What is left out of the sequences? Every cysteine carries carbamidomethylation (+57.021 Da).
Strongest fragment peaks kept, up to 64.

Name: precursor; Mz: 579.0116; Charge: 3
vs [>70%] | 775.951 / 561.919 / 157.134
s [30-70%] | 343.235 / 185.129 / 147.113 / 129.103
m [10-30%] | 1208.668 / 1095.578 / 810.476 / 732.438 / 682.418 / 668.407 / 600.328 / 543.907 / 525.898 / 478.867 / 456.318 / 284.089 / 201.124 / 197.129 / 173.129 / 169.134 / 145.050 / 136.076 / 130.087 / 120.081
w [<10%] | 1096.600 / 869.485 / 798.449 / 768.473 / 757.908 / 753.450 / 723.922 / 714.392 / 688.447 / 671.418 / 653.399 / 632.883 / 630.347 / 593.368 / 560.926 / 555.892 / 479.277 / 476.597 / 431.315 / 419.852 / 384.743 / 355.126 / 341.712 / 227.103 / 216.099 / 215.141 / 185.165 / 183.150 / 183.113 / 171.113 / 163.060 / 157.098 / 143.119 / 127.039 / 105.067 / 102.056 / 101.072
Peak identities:
147.113 y1
343.235 y3
456.318 y4
682.418 y6
341.712 y6++
753.450 y7
632.883 y11++
668.407 y12++
732.438 y13++
775.951 y14++
185.129 b2
129.103 y1-H2O
130.087 y1-NH3
723.922 y13-NH3++
157.134 a2
169.134 PV-CO internal
173.129 LS-CO internal
183.113 LS-H2O internal
197.129 PV internal
201.124 LS internal
216.099 SQ internal
227.103 PE internal
101.072 imm(Q)
102.056 imm(E)
Best candidate: ALSQALRLEAPELPVK
Estimated probability: 0.99
Chemical formula: C78H135N21O23 | Mass error: +5.2 ppm | Explained intensity: 53% | Protein match: Selenoprotein H (SELENOH, Q8IZQ5) | Protein positions: 53-68 | Precursor neutral mass: 1734.013 Da | Order taken from the database: A1-L2, L6-E9, P11-E12, P14-V15

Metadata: The sample was taken from Homo sapiens. Conditions of this sample: material: colorectal tissue, microdissected cells (FFPE); clinical group: cancer. Fragmentation | HCD.